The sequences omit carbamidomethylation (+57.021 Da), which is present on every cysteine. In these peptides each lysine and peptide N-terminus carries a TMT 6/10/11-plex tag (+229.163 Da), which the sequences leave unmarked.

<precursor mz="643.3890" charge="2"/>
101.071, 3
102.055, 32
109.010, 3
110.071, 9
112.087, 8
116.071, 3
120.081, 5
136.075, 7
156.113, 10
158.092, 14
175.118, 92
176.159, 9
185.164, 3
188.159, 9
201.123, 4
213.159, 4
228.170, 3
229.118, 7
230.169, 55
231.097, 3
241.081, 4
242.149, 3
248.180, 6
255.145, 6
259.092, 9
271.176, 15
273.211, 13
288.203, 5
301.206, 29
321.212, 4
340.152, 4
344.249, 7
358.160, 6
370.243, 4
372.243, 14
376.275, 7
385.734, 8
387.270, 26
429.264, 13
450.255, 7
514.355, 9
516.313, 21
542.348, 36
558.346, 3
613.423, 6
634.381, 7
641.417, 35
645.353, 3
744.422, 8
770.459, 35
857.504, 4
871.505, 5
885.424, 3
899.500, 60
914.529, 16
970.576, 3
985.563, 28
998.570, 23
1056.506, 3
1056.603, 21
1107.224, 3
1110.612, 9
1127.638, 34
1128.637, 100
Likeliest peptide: AAGLVEEVLR (confidence 99%)
Chemical formula: C54[13C]4H101N14[15N]O17; Calculated mass: 1284.7604 Da; Explained intensity: 71%; Bond coverage: 9 of 9; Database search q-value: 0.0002; Species: Nematostella vectensis
Ions assigned: E immonium (102.055) | R-NH3 immonium (112.087) | y1-NH3 (158.092) | y1 (175.118) | int. LV-CO (185.164) | int. VE-CO (201.123) | int. LV (213.159) | int. VE (229.118) | tag ion (230.169) | int. EE-CO (231.097) | int. EE-H2O (241.081) | int. AGL (242.149) | int. EE (259.092) | y2-NH3 (271.176) | a1 (273.211) | y2 (288.203) | b1 (301.206) | int. VEE-H2O (340.152) | a2 (344.249) | int. VEE (358.160) | y3-NH3 (370.243) | b2 (372.243) | y3 (387.270) | b3 (429.264) | a4 (514.355) | y4 (516.313) | b4 (542.348) | a5 (613.423) | precursor-H2O^2 (634.381) | b5 (641.417) | y5 (645.353) | y6 (744.422) | b6 (770.459) | y7 (857.504) | a7 (871.505) | b7 (899.500) | y8 (914.529) | a8 (970.576) | y9 (985.563) | b8 (998.570)

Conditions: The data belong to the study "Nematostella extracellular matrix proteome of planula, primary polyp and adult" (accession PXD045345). This sample is of Nematostella vectensis origin. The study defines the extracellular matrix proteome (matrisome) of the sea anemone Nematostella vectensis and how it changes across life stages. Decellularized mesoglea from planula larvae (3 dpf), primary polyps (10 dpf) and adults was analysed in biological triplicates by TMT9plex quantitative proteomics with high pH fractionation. Digest: trypsin. MS instrument: Q Exactive.